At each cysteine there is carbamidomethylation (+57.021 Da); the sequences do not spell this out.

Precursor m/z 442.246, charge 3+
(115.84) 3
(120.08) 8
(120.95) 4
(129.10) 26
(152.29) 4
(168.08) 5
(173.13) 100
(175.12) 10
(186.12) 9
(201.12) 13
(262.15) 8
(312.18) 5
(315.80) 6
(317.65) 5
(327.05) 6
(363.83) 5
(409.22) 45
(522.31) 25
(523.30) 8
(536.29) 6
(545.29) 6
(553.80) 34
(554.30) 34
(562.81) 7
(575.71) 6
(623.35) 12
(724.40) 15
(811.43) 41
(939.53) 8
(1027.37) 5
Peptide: SLQGKSTTLFSR
Confidence: high, 99%
Elemental formula: C57H97N17O19 | Calculated mass: 1323.7147 Da | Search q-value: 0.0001 | Organism: Homo sapiens | Neutral mass: 1323.716 Da
What each peak is: 173.13 = a2; 409.22 = y3; 811.43 = y7; 554.30 = y10-NH3++; 553.80 = y10-H2O++; 522.31 = y4; 724.40 = y6; 201.12 = b2; 623.35 = y5; 175.12 = y1; 186.12 = internal-GK; 262.15 = y2; 120.08 = immonium F; 939.53 = y8; 562.81 = y10++; 312.18 = y5++

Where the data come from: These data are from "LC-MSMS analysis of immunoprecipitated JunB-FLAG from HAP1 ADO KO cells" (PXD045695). organism=Homo sapiens. Conditions of this sample: strain: HAP1; material: cells; genotype: ADO knockout, transfected with JUNB-FLAG plasmid; health: chronic myelogenous leukemia derived cell line; treatment: non-targeting control siRNA; dose: 25 nM siRNA; medium: IMDM; extract: JUNB-FLAG immunoprecipitation (Flag-Trap), Arg-C digest. Spectra from Orbitrap Eclipse, fragmentation method HCD.